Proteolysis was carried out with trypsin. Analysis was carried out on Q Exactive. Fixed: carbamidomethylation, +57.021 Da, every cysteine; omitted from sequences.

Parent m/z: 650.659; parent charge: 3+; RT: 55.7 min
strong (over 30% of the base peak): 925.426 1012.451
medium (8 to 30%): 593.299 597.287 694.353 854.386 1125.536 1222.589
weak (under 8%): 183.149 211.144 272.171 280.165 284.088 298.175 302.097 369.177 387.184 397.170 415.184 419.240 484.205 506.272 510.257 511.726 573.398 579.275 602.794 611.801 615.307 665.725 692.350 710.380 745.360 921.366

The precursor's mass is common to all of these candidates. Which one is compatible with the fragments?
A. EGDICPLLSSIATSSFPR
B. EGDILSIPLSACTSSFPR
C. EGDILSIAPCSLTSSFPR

Selected: B, EGDILSIPLSACTSSFPR. Matches among the b and y ions: 7 for A, 14 for B and 10 for C.

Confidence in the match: high, 99%
Labelled peaks: 1012.451 y9 | 925.426 y8 | 854.386 y7 | 694.353 y6 | 1125.536 y10 | 1222.589 y11 | 593.299 y5 | 597.287 b6-H2O | 611.801 y11++ | 506.272 y4 | 710.380 b7-H2O | 419.240 y3 | 602.794 y11-H2O++ | 397.170 b4-H2O | 284.088 b3-H2O | 302.097 b3 | 183.149 int IP-CO | 211.144 int IP | 615.307 b6 | 510.257 b5-H2O | 415.184 b4 | 280.165 int SIP-H2O | 298.175 int SIP | 272.171 y2